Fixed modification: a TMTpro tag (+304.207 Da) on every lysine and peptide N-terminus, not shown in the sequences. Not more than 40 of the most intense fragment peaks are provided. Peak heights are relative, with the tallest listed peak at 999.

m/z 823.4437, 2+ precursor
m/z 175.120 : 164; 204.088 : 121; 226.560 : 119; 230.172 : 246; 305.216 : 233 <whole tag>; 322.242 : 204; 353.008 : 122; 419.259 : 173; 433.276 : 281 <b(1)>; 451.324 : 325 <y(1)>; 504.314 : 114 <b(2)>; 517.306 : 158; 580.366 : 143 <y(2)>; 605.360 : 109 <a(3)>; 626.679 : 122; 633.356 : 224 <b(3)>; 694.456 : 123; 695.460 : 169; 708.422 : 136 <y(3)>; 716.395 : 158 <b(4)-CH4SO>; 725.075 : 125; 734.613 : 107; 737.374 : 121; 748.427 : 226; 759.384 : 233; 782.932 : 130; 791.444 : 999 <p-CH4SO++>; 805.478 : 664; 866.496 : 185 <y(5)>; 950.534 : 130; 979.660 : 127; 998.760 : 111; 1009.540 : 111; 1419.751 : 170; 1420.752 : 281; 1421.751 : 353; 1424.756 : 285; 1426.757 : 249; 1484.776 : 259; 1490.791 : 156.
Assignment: QAEM(+15.99)GTQEK (confidence 0.99)
Molecular formula: C56[13C]14H118N14[15N]4O24S; Theoretical neutral mass: 1644.8638 Da; Matched intensity: 34%; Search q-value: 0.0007; Residues the ladder does not order: G5-T6

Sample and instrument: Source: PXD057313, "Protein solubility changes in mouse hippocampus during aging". The material is from Mus musculus. Sample details: run type: fraction series; material: hippocampus; fraction: 27. Enzymatic digestion was performed using trypsin. The measurements used Orbitrap Exploris 480 as the mass spectrometer and HCD for fragmentation.